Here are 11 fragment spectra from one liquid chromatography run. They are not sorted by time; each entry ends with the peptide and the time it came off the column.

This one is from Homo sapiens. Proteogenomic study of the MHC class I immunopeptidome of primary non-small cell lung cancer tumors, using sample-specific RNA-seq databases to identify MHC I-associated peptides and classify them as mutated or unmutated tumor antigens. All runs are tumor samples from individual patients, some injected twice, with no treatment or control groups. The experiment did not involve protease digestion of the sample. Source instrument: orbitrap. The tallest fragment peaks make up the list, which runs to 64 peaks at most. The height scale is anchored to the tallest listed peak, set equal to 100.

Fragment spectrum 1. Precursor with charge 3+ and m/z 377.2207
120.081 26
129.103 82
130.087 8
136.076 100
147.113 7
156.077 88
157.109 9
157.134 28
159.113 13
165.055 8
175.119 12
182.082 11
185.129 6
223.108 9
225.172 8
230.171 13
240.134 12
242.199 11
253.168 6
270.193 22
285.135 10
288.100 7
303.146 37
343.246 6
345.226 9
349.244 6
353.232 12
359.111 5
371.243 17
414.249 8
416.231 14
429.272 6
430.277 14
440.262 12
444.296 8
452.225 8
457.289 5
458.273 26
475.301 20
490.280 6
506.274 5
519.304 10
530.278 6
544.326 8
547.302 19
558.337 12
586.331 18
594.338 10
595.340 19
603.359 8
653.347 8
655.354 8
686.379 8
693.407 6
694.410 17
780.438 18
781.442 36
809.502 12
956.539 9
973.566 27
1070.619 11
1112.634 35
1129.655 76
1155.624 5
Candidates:
  RLTSQKLFH | very high
Assignments:
- 156.077: y(1)
- 1129.655: p
- 303.146: y(2)
- 458.273: b(4)
- 120.081: F immonium
- 270.193: b(2)
- 586.331: b(5)
- 371.243: b(3)
- 416.231: y(3)
- 430.277: a(4)
- 440.262: b(4)-H2O
- 809.502: b(7)-H2O
- 558.337: a(5)
- 353.232: b(3)-H2O
- 242.199: a(2)
- 285.135: y(2)-H2O
- 544.326: y(4)
- 655.354: y(5)-NH3
- 343.246: a(3)
- 253.168: b(2)-NH3
Probably co-isolated: RMLERVIGR, 3+, precursor 377.23. Ions: y(1) 175.119, y(3) 345.226, y(4) 444.296, b(4) 530.278, b(5) 686.379, y(8) 973.566
Retention time: 46.5 min

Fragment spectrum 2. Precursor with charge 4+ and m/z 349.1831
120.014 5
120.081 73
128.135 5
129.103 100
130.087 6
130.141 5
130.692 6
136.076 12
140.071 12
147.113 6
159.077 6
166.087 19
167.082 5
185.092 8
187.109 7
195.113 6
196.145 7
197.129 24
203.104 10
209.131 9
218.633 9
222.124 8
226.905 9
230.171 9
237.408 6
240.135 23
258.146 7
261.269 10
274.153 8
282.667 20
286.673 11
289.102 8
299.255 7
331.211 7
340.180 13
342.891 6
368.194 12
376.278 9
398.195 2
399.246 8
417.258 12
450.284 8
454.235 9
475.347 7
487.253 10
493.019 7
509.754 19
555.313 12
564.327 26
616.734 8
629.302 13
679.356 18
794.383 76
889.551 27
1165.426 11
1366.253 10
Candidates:
  TEKQIDDNRKF | very high
Assignments:
- 794.383: y(6)
- 120.081: F immonium
- 564.327: y(4)
- 282.667: y(4)++
- 166.087: y(1)
- 509.754: y(8)-NH3++
- 679.356: y(5)
- 340.180: y(5)++
- 487.253: b(4)
- 203.104: a(2)
- 454.235: y(7)++
- 274.153: y(4)-NH3++
- 450.284: y(3)
- 399.246: int NRK
Retention time: 29.3 min

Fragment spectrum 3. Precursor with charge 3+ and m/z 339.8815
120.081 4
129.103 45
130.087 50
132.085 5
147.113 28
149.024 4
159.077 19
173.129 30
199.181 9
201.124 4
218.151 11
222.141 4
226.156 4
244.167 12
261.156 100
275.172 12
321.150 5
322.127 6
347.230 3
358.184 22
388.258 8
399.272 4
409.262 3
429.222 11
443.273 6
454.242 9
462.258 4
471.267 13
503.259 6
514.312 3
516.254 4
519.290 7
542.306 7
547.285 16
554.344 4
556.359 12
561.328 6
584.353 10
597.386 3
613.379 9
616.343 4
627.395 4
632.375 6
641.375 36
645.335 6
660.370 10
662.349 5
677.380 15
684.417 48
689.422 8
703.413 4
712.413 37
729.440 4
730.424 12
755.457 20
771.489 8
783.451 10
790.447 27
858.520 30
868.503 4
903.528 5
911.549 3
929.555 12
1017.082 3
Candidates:
  SLKKVDSLK | very high
Assignments:
- 130.087: y(1)-NH3
- 129.103: y(1)-H2O
- 173.129: a(2)
- 147.113: y(1)
- 689.422: y(6)
- 561.328: y(5)
- 201.124: b(2)
- 462.258: y(4)
- 409.262: y(7)++
- 347.230: y(3)
Retention time: 25.2 min

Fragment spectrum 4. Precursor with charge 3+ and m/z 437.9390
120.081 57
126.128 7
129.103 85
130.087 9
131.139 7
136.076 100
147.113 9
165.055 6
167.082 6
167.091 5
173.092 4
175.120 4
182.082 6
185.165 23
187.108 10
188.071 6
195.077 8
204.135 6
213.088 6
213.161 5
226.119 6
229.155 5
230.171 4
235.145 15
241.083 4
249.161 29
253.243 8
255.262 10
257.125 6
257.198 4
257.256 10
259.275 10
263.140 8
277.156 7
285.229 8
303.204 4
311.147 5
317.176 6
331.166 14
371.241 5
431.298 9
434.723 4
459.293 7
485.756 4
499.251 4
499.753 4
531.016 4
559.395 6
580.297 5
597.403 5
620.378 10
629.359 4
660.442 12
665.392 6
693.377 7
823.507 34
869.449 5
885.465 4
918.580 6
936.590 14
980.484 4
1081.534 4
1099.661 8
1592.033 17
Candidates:
  IVYLYTKKVGK | very high
Assignments:
- 136.076: Y immonium
- 129.103: y(1)-H2O
- 823.507: y(7)
- 185.165: a(2)
- 936.590: y(8)
- 660.442: y(6)
- 187.108: y(2)-NH3
- 431.298: y(4)
- 130.087: y(1)-NH3
- 147.113: y(1)
- 1099.661: y(9)
- 918.580: y(8)-H2O
- 204.135: y(2)
- 559.395: y(5)
- 213.161: b(2)
- 303.204: y(3)
Retention time: 51.1 min

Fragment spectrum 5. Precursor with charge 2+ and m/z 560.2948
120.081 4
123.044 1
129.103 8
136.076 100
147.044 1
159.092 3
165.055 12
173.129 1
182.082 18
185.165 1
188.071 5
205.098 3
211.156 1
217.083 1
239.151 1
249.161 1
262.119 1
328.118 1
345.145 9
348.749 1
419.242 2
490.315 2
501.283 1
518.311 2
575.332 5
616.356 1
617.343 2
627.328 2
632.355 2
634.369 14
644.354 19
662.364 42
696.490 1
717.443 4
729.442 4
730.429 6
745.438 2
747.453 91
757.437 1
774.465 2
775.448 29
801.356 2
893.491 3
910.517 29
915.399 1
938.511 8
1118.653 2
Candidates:
  RVYVGSIYY | very high
Assignments:
- 136.076: Y immonium
- 747.453: a(7)
- 662.364: b(6)
- 910.517: a(8)
- 775.448: b(7)
- 644.354: b(6)-H2O
- 182.082: y(1)
- 634.369: a(6)
- 345.145: y(2)
- 938.511: b(8)
- 575.332: b(5)
- 419.242: b(3)
- 518.311: b(4)
- 490.315: a(4)
- 239.151: b(2)-NH3
- 757.437: b(7)-H2O
- 501.283: b(4)-NH3
Retention time: 80.3 min

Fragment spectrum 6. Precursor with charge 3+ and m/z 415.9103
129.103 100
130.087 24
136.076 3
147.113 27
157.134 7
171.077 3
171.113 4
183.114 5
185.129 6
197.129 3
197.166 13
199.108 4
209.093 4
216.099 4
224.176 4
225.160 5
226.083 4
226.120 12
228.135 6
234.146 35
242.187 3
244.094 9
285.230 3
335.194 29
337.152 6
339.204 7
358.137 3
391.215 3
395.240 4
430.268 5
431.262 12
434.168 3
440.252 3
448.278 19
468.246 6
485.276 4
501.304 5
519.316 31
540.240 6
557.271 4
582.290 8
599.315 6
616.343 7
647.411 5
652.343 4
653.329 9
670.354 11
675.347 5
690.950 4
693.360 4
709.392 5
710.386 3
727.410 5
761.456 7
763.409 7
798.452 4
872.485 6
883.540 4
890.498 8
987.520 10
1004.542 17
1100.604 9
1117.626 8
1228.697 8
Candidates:
  KLNENKALTSK | very high
Assignments:
- 129.103: y(1)-H2O
- 234.146: y(2)
- 519.316: y(5)
- 335.194: y(3)
- 147.113: y(1)
- 130.087: y(1)-NH3
- 448.278: y(4)
- 1004.542: y(9)
- 987.520: y(9)-NH3
- 244.094: int NE
- 1100.604: y(10)-NH3
- 1117.626: y(10)
- 582.290: b(5)-NH3
- 890.498: y(8)
- 761.456: y(7)
- 157.134: int AL-CO
- 339.204: b(3)-NH3
- 599.315: b(5)
- 468.246: b(4)-NH3
- 228.135: int LN
- 185.129: int AL
- 872.485: y(8)-H2O
- 647.411: y(6)
- 430.268: y(4)-H2O
- 225.160: b(2)-NH3
- 727.410: b(6)
- 501.304: y(5)-H2O
- 798.452: b(7)
- 216.099: int NE-CO
- 226.083: int NE-H2O
- 485.276: b(4)
- 224.176: b(2)-H2O
- 710.386: b(6)-NH3
- 242.187: b(2)
- 391.215: b(7)-NH3++
- 358.137: int NEN
Retention time: 19.3 min

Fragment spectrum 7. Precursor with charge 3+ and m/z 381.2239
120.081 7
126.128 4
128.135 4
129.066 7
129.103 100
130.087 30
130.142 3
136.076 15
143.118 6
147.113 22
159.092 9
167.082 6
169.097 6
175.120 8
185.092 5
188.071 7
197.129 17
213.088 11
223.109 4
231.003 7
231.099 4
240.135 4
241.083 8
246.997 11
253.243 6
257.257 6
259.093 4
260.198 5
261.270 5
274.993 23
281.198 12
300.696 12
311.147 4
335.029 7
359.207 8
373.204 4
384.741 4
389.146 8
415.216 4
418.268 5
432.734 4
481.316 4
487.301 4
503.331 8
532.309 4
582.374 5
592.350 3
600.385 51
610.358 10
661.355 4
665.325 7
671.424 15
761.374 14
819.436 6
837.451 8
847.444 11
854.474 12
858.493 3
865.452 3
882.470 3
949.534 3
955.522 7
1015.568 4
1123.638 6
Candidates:
  (pyro)-QLKKENGTLK | very high
Assignments:
- 129.103: y(1)-H2O
- 130.087: y(1)-NH3
- 147.113: y(1)
- 197.129: a(2)
- 854.474: a(8)
- 610.358: b(5)
- 260.198: y(2)
- 418.268: y(4)
- 661.355: y(6)
- 532.309: y(5)
- 481.316: b(4)
- 432.734: b(8)-H2O++
- 865.452: b(8)-NH3
- 882.470: b(8)
- 592.350: b(5)-H2O
Retention time: 26.8 min

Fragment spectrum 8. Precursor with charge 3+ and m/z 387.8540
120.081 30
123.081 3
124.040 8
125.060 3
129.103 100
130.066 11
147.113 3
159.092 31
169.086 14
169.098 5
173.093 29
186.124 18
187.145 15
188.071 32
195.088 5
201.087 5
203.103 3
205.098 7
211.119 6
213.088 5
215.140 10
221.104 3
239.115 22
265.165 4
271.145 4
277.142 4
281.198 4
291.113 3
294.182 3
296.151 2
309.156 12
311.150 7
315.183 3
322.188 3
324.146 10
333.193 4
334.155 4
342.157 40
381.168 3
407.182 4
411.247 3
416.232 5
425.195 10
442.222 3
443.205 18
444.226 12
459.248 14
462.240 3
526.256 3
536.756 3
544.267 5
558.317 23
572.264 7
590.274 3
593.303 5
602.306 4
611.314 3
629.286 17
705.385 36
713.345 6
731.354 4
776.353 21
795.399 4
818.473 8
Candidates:
  AEGKFWTHW | very high
Assignments:
- 342.157: y(2)
- 159.092: W immonium
- 120.081: F immonium
- 173.093: a(2)
- 776.353: y(5)
- 443.205: y(3)
- 629.286: y(4)
- 425.195: y(3)-H2O
- 324.146: y(2)-H2O
- 572.264: int FWTH
- 205.098: y(1)
- 201.087: b(2)
- 333.193: int GKF
- 536.756: y(8)-H2O++
Retention time: 94.8 min

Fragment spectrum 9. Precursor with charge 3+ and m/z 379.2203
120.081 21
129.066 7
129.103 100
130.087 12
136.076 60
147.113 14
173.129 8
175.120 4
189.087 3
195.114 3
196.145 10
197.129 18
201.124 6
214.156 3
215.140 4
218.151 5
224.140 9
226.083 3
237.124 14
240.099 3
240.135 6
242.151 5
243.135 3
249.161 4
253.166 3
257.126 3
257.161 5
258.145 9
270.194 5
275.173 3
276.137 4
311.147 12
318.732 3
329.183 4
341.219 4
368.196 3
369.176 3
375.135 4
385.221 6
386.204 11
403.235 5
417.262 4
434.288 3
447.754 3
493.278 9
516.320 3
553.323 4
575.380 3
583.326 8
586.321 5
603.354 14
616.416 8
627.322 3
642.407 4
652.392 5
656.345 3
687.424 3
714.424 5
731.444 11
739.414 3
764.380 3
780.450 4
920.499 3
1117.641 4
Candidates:
  QLYKSLQQK | very high
Assignments:
- 129.103: y(1)-H2O
- 136.076: Y immonium
- 147.113: y(1)
- 603.354: y(5)
- 130.087: y(1)-NH3
- 386.204: y(3)-NH3
- 731.444: y(6)
- 224.140: b(2)-H2O
- 258.145: y(2)-NH3
- 385.221: y(3)-H2O
- 586.321: y(5)-NH3
- 714.424: y(6)-NH3
- 242.151: b(2)
- 403.235: y(3)
- 257.161: y(2)-H2O
- 329.183: int SLQ
- 516.320: y(4)
- 447.754: y(7)++
- 275.173: y(2)
- 214.156: a(2)
Retention time: 34.6 min

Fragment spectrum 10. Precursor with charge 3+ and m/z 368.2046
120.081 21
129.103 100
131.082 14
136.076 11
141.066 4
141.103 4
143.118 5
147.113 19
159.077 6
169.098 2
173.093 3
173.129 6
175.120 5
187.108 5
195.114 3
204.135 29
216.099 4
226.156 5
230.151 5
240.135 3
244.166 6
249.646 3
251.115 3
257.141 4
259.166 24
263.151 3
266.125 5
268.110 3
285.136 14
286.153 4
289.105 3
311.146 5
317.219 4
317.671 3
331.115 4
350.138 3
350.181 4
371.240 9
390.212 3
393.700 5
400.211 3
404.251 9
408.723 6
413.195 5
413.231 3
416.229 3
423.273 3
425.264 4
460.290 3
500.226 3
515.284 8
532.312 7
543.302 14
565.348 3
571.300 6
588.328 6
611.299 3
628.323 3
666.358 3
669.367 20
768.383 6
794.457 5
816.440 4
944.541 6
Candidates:
  GTKFHQSIGK | very high
Assignments:
- 129.103: y(1)-H2O
- 204.135: y(2)
- 120.081: F immonium
- 669.367: y(6)
- 147.113: y(1)
- 131.082: a(2)
- 543.302: a(5)
- 404.251: y(4)
- 515.284: y(5)-NH3
- 532.312: y(5)
- 159.077: b(2)
- 768.383: b(7)-H2O
- 944.541: y(8)
- 408.723: y(7)++
- 571.300: b(5)
- 187.108: y(2)-NH3
- 413.195: int FHQ
- 393.700: b(7)++
- 816.440: y(7)
- 141.066: b(2)-H2O
- 317.219: y(3)
- 286.153: b(5)++
- 350.181: b(6)++
- 413.231: int KFH
- 416.229: b(4)-H2O
- 500.226: int FHQS
- 400.211: y(7)-NH3++
Retention time: 20.8 min

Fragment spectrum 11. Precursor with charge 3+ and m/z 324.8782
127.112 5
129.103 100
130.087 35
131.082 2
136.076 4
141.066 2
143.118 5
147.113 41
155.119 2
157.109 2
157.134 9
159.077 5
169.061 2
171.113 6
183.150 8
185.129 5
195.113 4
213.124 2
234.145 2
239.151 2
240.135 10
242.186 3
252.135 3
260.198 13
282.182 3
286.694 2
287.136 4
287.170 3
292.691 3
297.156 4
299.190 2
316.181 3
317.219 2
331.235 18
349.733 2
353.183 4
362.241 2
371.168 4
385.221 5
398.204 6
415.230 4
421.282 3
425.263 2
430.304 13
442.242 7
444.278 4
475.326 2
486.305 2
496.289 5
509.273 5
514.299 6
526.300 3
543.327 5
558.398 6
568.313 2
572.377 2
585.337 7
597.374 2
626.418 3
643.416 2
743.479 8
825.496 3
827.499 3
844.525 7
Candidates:
  KTGQKVALK | very high
Assignments:
- 129.103: y(1)-H2O
- 147.113: y(1)
- 130.087: y(1)-NH3
- 331.235: y(3)
- 260.198: y(2)
- 430.304: y(4)
- 743.479: y(7)
- 844.525: y(8)
- 398.204: b(4)-NH3
- 558.398: y(5)
- 543.327: b(5)
- 415.230: b(4)
- 287.136: int TGQ
- 282.182: y(8)+++
- 287.170: b(3)
- 827.499: y(8)-NH3
- 526.300: b(5)-NH3
- 242.186: y(2)-H2O
- 213.124: b(2)-NH3
Retention time: 15.5 min